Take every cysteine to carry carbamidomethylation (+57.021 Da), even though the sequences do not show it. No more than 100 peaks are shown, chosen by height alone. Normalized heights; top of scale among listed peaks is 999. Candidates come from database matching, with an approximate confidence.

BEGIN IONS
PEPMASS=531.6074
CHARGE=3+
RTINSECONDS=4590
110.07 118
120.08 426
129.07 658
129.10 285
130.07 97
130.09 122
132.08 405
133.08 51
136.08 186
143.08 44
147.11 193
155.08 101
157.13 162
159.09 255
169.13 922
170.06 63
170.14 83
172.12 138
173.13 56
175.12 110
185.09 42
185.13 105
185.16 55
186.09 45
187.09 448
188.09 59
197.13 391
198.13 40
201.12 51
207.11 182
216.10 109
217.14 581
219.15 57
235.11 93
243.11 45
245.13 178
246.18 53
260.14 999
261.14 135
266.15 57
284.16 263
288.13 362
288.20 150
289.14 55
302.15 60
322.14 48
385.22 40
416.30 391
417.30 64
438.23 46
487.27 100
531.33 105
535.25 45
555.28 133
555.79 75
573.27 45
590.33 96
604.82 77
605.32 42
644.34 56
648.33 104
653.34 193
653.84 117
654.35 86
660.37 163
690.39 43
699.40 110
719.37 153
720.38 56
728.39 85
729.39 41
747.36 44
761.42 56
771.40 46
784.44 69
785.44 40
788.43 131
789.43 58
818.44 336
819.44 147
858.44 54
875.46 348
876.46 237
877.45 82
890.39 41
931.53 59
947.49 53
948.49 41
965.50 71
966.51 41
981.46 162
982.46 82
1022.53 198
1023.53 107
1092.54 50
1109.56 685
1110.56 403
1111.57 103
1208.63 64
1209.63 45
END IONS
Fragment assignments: 260.14 a2, 1109.56 y9, 120.08 F immonium, 1110.56 y9 M+1, 416.30 y3, 288.13 b2, 875.46 y7, 129.10 y1-H2O, 284.16 internal-PVS, 159.09 W immonium, 876.46 y7 M+1, 1022.53 y8, 147.11 y1, 653.34 y11^2, 660.37 y5, 261.14 a2 M+1, 555.28 y9^2, 788.43 y6, 130.09 y1-NH3, 653.84 y11^2 M+1, 1023.53 y8 M+1, 1111.57 y9 M+2, 654.35 y11^2 M+2, 877.45 y7 M+2, 604.82 y10^2, 555.79 y9^2 M+1, 417.30 y3 M+1, 1208.63 y10, 789.43 y6 M+1, 266.15 internal-PVS-H2O, 644.34 y11-H2O^2, 289.14 b2 M+1, 858.44 y7-NH3, 1092.54 y9-NH3, 322.14 internal-SFS, 438.23 y7^2, 771.40 y6-NH3, 1209.63 y10 M+1, 605.32 y10^2 M+1
Match: TWPVSFSQEDLRK
Conf.: high, 99%
Other possibilities: nothing close
PTMs: none; Intensity explained: 47%; Cleavages seen: 9 of 12; Protein: Peptide-methionine (R)-S-oxide reductase (msrb3, A0A8P4G9N3); Residues: 92-104; Protein's organism: Dicentrarchus labrax; Order taken from the database: T1-W2, E9-D10, L11-R12

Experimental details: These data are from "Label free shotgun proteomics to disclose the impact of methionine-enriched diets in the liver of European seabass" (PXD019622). The sample analysed here came from Dicentrarchus labrax. Experimental condition: material: liver; time: 85 days of feeding. The digestion used trypsin. Recorded on Q Exactive.